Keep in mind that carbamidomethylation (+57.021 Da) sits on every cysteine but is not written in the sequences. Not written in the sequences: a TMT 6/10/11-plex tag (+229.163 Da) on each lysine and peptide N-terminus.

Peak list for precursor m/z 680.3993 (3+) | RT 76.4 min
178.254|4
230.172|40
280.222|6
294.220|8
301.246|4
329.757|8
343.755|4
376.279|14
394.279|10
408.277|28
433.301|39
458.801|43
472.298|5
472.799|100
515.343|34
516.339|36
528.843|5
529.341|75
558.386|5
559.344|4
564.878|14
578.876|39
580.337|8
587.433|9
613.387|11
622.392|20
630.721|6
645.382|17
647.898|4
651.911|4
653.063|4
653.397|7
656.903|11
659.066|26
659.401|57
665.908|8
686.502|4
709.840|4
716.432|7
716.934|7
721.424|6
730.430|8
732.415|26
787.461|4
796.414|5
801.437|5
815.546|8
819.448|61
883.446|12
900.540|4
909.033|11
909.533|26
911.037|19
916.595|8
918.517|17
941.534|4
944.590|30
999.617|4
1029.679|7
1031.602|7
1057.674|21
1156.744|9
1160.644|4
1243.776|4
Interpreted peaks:
376.279,y1
433.301,y2
580.337,y3
796.414,y5
883.446,y6
587.433,b1
294.220,b1++
686.502,b2
343.755,b2++
815.546,b3
408.277,b3++
944.590,b4
472.799,b4++
1057.674,b5
529.341,b5++
1156.744,b6
578.876,b6++
1243.776,b7
622.392,b7++
665.908,b8++
730.430,b9++
516.339,y3-CH4SO
645.382,y4-CH4SO
732.415,y5-CH4SO
819.448,y6-CH4SO
918.517,y7-CH4SO
1031.602,y8-CH4SO
1160.644,y9-CH4SO
613.387,b7-H2O++
656.903,b8-H2O++
721.424,b9-H2O++
916.595,a4
1029.679,a5
659.066,parent-CH4SO+++
230.172,cleaved tag
659.401,parent-CH4SO+++ M+1
Hits: {"KVEELVSSEM(+15.99)GK": 0.99}
Mods: oxidation on M10
Formula: C80[13C]12H158N17[15N]3O28S
Calculated mass: 2038.1589 Da
Share of listed intensity explained: 75%
Bond coverage: 11 of 11
Source protein: Nucleoid-associated protein Dhaf_0051 (Dhaf_0051, B8FY15)
Precursor neutral mass: 2038.176 Da
Stretches of unproven order: none

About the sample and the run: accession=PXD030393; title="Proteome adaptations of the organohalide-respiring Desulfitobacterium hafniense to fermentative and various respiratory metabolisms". The sample analysed here came from Desulfitobacterium hafniense DCB-2. Conditions of this sample: strain: DCB-2; material: cells; extract: OFF-Gel peptide fraction; fraction: 02. Protein cleavage by trypsin. The instrument in this experiment was Orbitrap Fusion Lumos; ions were fragmented by HCD.